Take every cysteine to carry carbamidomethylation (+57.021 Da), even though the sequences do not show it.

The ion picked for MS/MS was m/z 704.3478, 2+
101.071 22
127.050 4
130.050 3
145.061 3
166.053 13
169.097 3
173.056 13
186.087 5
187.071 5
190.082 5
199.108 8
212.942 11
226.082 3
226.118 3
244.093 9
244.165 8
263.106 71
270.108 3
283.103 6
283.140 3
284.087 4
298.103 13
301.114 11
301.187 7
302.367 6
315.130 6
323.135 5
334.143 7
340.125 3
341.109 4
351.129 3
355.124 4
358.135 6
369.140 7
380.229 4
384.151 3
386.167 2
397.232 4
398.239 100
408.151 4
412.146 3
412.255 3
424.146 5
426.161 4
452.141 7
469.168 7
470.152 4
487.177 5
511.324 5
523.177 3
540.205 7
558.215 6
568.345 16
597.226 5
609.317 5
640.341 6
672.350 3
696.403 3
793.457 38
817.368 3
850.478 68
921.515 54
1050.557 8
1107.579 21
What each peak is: 244.165 y2 +PK, 301.187 y3 +G, 398.239 y4 +P, 511.324 y5 +L, 568.345 y6 +G, 696.403 y7 +Q, 793.457 y8 +P, 397.232 y8 2+, 850.478 y9 +G, 921.515 y10 +A, 1050.557 y11 +E, 1107.579 y12 +G, 173.056 b2 +GD, 301.114 b3 +Q, 358.135 b4 +G, 487.177 b5 +E, 558.215 b6 +A, 380.229 y4-H2O, 609.317 y13-H2O 2+, 283.103 b3-H2O, 284.087 b3-NH3, 340.125 b4-H2O, 341.109 b4-NH3, 469.168 b5-H2O, 470.152 b5-NH3, 540.205 b6-H2O, 597.226 b7-H2O, 145.061 a2, 186.087 internal QG, 187.071 internal GE, 226.118 internal PQ, 244.093 internal DQ, 283.140 internal GPQ, 315.130 internal QGE, 386.167 internal QGEA, 101.071 immonium Q
Top hit: GDQGEAGPQGLPGPK (99%)
Backbone bonds with an ion: 12 of 14 | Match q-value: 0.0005 | Neutral mass: 1406.681 Da | Stretches of unproven order: G1-D2, P14-K15

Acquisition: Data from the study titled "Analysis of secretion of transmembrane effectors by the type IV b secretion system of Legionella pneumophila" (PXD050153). The material is from Legionella pneumophila. The protease here was trypsin. These are HCD spectra acquired on Q Exactive.